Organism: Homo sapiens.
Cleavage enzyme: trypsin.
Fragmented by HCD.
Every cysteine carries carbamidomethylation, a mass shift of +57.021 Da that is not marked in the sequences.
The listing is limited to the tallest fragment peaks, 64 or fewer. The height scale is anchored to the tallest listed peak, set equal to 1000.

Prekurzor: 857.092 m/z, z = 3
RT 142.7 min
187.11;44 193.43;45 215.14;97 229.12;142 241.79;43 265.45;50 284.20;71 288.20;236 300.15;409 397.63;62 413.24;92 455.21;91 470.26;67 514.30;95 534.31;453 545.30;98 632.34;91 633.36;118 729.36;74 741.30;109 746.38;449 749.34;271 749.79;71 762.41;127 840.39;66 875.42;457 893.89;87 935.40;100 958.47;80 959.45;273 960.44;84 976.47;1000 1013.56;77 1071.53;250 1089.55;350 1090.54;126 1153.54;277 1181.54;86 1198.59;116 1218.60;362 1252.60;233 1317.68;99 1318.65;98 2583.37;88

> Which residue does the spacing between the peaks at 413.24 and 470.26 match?
The difference is 57.02, which corresponds to glycine (G), residue mass 57.02.

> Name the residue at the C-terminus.
Arginine [R].

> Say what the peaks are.
288.20 y2 +LR; 545.30 y4 +QE; 632.34 y5 +S; 746.38 y6 +N; 875.42 y7 +E; 976.47 y8 +T; 1089.55 y9 +I; 1218.60 y10 +E; 1317.68 y11 +V; 300.15 b3 +AVE; 413.24 b4 +I; 470.26 b5 +G; 1153.54 b11; 1252.60 b12 +V; 729.36 y6-NH3; 958.47 y8-H2O; 959.45 y8-NH3; 1071.53 y9-H2O; 215.14 int. IT; 229.12 int. VE

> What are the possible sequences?
AVEIGPDQDLDVVEITENSQELR
Assignment confidence: 99%
Alternatives: none close